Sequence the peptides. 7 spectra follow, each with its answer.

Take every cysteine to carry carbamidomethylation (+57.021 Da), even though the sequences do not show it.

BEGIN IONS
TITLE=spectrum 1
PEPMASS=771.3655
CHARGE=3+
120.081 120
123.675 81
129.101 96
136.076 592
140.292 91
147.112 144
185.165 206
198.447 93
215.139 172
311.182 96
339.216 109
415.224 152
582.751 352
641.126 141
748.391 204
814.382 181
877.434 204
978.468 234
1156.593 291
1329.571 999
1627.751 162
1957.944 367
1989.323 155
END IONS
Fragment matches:
- 147.112: y1 +K
- 748.391: y7
- 877.434: y8 +E
- 978.468: y9 +T
- 1627.751: y14
- 814.382: b7
- 129.101: y1-H2O
- 185.165: a2
- 136.076: imm. Y
Leading candidate: VIDTQQELDEYTENSASLEK
Match confidence: strong, 90%
Chemical formula: C97H154N24O41 | Calculated mass: 2311.0703 Da | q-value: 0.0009

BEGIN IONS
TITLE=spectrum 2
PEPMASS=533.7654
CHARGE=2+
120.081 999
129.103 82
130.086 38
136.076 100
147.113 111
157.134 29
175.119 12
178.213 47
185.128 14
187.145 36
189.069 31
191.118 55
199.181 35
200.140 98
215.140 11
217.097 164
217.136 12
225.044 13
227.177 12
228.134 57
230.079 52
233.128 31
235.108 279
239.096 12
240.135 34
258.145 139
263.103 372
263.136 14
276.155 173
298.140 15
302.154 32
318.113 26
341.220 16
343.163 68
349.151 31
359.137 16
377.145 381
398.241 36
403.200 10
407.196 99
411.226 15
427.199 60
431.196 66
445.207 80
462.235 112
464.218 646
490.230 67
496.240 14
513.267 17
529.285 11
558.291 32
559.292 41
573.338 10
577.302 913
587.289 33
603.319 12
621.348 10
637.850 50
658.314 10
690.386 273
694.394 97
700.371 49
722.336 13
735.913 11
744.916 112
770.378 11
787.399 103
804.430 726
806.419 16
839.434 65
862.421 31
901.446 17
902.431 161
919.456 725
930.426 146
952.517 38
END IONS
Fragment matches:
- 147.113: y1 +K
- 276.155: y2 +E
- 407.196: y3 +M
- 464.218: y4 +G
- 577.302: y5 +L
- 690.386: y6 +I
- 804.430: y7 +N
- 919.456: y8 +D
- 263.103: b2 +FD
- 377.145: b3 +N
- 490.230: b4 +I
- 603.319: b5 +L
- 129.103: y1-H2O
- 130.086: y1-NH3
- 258.145: y2-H2O
- 559.292: y5-H2O
- 787.399: y7-NH3
- 901.446: y8-H2O
- 902.431: y8-NH3
- 359.137: b3-H2O
- 235.108: a2
- 349.151: a3
- 462.235: a4
- 189.069: internal GM
- 199.181: internal IL-CO
- 200.140: internal NI-CO
- 227.177: internal IL
- 228.134: internal NI
- 230.079: internal DN
- 302.154: internal LGM
- 318.113: internal GME
- 341.220: internal NIL
- 343.163: internal DNI
- 398.241: internal NILG
- 431.196: internal LGME
- 120.081: imm. F
Leading candidate: FDNILGMEK
Match confidence: very strong, 99%
Chemical formula: C47H75N11O15S | Calculated mass: 1065.5165 Da | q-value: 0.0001 | Organism: Trichoplusia ni

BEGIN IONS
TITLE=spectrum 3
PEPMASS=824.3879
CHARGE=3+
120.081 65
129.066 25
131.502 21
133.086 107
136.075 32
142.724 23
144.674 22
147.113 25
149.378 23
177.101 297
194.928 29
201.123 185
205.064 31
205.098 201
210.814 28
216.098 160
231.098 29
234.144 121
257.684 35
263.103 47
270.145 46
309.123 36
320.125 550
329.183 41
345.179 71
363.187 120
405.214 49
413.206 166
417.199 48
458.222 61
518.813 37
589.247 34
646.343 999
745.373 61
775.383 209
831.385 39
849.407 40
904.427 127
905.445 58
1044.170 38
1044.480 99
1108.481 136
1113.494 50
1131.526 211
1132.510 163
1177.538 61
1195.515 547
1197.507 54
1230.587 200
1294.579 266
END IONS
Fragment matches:
- 147.113: y1 +K
- 234.144: y2 +S
- 363.187: y3 +E
- 646.343: y6 +PSV
- 775.383: y7 +E
- 904.427: y8 +E
- 1108.481: y10 +GM[Oxidation]
- 1195.515: y11 +S
- 1294.579: y12 +V
- 205.098: b2 +GF
- 320.125: b3 +D
- 849.407: b8
- 345.179: y3-H2O
- 1044.480: y10-CH4SO
- 589.247: y11-H2O++
- 1230.587: y12-CH4SO
- 831.385: b8-H2O
- 177.101: a2
- 201.123: internal IS
- 205.064: internal GM[Oxidation]
- 216.098: internal SQ
- 263.103: internal FD
- 329.183: internal SQI
- 413.206: internal EPSV
- 417.199: internal SSLE
- 458.222: internal LESQ
- 120.081: imm. F
Leading candidate: GFDISSLESQIVSGM[Oxidation]EEPSVESK
Match confidence: very strong, 99%
Chemical formula: C104H167N25O42S | Calculated mass: 2470.1421 Da | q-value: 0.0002 | Organism: Trichoplusia ni

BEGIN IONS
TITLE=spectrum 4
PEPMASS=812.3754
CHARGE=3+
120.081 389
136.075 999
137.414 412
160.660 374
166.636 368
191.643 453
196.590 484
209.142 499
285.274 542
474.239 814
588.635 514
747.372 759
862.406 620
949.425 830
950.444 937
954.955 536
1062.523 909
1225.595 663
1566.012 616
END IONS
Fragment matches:
- 474.239: y4
- 747.372: y7 +SSV
- 862.406: y8 +D
- 949.425: y9 +S
- 1062.523: y10 +L
- 1225.595: y11 +Y
- 120.081: imm. F
- 136.075: imm. Y
Leading candidate: SCTIADLSSQFYLSDSSVGQNR
Match confidence: strong, 90%
Chemical formula: C101H159N29O39S | Calculated mass: 2434.1071 Da | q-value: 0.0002 | Organism: Trichoplusia ni

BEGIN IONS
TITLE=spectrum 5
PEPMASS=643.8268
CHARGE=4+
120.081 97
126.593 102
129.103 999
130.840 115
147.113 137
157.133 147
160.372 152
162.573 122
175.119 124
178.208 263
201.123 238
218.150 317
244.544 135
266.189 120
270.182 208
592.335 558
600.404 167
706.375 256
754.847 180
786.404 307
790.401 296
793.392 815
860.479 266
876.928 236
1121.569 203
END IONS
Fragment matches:
- 147.113: y1 +K
- 218.150: y2 +A
- 592.335: y6
- 706.375: y7 +N
- 793.392: y8 +S
- 1121.569: y12
- 201.123: b2 +IS
- 786.404: b7
- 790.401: b15++
- 129.103: y1-H2O
Leading candidate: ISNKVEDVTEQAHGAVTSNSSSLAK
Match confidence: strong, 90%
Chemical formula: C106H178N32O42 | Calculated mass: 2571.2776 Da | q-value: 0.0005 | Organism: Trichoplusia ni

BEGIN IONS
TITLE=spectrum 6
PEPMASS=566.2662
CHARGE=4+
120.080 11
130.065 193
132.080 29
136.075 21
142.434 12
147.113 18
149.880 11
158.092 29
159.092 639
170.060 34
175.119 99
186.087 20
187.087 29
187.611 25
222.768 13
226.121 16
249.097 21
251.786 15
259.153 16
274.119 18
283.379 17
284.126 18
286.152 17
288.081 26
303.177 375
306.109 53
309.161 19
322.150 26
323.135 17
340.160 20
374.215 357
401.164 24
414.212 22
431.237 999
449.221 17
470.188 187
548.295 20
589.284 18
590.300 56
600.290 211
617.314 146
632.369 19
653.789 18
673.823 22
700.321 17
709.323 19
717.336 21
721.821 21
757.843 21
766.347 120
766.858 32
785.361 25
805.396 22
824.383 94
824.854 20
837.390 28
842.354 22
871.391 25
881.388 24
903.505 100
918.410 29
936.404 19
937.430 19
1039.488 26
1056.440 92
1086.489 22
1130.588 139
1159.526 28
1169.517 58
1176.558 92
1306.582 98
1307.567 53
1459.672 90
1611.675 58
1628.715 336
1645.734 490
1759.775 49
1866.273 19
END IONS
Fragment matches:
- 175.119: y1 +R
- 303.177: y3 +GA
- 374.215: y4 +A
- 187.611: y4++
- 431.237: y5 +G
- 617.314: y6 +W
- 309.161: y6++
- 918.410: y9 +DAD
- 1086.489: y11 +PA
- 340.160: b3 +NPQ
- 590.300: b5 +HL
- 805.396: b7 +SQ
- 1039.488: b9 +FS
- 1176.558: b10 +H
- 1459.672: b13 +PAD
- 1645.734: b15 +AD
- 158.092: y1-NH3
- 286.152: y3-NH3
- 414.212: y5-NH3
- 600.290: y6-NH3
- 785.361: y8-H2O
- 322.150: b3-H2O
- 323.135: b3-NH3
- 1159.526: b10-NH3
- 721.821: b13-NH3++
- 1628.715: b15-NH3
- 936.404: b17-NH3++
- 186.087: internal GAG
- 284.126: internal PAD
- 470.188: internal PADAD
- 120.080: imm. F
- 159.092: imm. W
Leading candidate: NPQHLSQFSHPADADWGAGAR
Match confidence: very strong, 99%
Chemical formula: C98H140N32O31 | Calculated mass: 2261.0362 Da | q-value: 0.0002

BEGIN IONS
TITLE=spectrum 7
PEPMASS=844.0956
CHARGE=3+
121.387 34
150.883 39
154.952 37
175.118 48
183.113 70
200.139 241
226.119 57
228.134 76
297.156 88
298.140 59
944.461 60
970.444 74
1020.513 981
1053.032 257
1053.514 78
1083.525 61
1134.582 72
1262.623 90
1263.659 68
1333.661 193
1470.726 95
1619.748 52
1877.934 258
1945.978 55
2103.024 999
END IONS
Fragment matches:
- 175.118: y1 +R
- 1020.513: y9
- 1262.623: y11 +EL
- 1333.661: y12 +A
- 1470.726: y13 +H
- 1877.934: y16 +PYF
- 2103.024: y19 +PGA
- 228.134: b2 +QV
- 297.156: b3-H2O
- 298.140: b3-NH3
- 1053.032: b20-NH3++
- 200.139: a2
- 226.119: internal PGA
Leading candidate: QVSLPGAPYFHAELPSGEQIYAR
Match confidence: strong, 90%
Chemical formula: C116H172N30O34 | Calculated mass: 2529.2652 Da | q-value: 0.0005 | Organism: Trichoplusia ni

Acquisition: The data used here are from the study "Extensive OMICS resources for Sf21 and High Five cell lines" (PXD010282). The study's record names Spodoptera frugiperda and Trichoplusia ni. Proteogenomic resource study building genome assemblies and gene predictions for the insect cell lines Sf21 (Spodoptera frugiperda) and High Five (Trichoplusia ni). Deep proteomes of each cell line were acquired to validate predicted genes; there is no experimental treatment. Digested with trypsin. The software merged each recognised isotope cluster into one peak at charge 1.